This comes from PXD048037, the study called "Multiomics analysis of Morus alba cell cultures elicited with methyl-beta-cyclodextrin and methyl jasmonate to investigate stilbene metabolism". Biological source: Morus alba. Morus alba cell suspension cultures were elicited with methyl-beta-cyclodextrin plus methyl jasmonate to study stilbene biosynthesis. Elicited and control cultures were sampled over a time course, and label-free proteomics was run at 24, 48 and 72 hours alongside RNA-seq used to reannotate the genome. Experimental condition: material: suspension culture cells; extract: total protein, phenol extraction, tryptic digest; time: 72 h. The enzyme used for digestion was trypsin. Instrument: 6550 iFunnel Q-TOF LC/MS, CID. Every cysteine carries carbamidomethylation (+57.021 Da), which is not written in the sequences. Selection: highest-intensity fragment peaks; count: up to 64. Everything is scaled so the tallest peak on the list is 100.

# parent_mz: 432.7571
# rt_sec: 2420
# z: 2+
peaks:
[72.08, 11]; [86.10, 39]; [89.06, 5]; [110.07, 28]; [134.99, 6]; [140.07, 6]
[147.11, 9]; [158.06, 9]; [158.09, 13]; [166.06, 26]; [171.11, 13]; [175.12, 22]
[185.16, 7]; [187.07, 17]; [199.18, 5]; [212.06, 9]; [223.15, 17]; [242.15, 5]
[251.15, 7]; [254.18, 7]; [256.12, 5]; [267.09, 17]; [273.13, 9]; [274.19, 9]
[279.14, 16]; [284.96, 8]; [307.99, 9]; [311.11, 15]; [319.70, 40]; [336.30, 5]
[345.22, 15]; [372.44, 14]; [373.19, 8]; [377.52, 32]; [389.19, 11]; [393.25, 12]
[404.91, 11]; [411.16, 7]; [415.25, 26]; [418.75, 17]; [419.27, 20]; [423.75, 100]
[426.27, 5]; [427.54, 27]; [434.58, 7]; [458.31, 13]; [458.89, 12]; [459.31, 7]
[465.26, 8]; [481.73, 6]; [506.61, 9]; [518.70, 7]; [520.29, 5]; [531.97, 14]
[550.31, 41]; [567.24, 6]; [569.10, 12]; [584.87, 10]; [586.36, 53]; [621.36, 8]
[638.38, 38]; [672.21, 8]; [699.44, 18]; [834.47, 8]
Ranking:
* (+27.99)-HIQLAVR (0.85)
Modifications: formylation on the N-terminus
Theoretical neutral mass: 863.4977 Da
Mass error: +2.2 ppm
Matched intensity: 40%
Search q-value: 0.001
Marked peaks: 72.08 -> immonium V, 86.10 -> immonium L/I, 110.07 -> immonium H, 158.09 -> y1-NH3, 166.06 -> b1, 175.12 -> y1, 251.15 -> a2, 274.19 -> y2, 279.14 -> b2, 345.22 -> y3, 389.19 -> b3-H2O, 423.75 -> p-H2O^2, 426.27 -> internal IQLA, 458.31 -> y4, 520.29 -> b4, 586.36 -> y5, 699.44 -> y6